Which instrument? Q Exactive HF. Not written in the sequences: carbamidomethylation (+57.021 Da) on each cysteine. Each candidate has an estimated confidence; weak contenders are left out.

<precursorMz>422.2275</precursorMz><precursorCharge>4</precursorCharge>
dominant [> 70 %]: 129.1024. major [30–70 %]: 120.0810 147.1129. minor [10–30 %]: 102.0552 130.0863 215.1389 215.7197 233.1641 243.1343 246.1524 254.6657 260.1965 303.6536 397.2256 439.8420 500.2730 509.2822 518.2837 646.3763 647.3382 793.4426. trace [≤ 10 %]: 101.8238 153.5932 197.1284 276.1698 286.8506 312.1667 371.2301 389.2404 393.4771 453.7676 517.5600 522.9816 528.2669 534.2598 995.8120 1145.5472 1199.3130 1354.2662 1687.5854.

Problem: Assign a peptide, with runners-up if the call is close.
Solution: KKS(+79.97)NLELFKEELK (confidence 99%)

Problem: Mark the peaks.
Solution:
129.10 → b2++
120.08 → immonium F
147.11 → y1
518.28 → y4
646.38 → y5
793.44 → y6
130.09 → y1-NH3
260.20 → y2
500.27 → y4-H2O
102.06 → immonium E
215.14 → internal LE-CO
397.23 → y6++
509.28 → y8-H2O++
243.13 → internal LE
389.24 → y3
453.77 → y7++
276.17 → internal FK
371.23 → y3-H2O
534.26 → internal FKEE

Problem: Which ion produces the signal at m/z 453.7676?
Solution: The identity of the m/z 453.7676 peak is y7++: the last 7 residues (LFKEELK), charge 2+.

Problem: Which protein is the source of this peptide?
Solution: U2 snRNP-associated SURP motif-containing protein (U2SURP, O15042), residues 200 to 212.

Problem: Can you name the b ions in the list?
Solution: b2.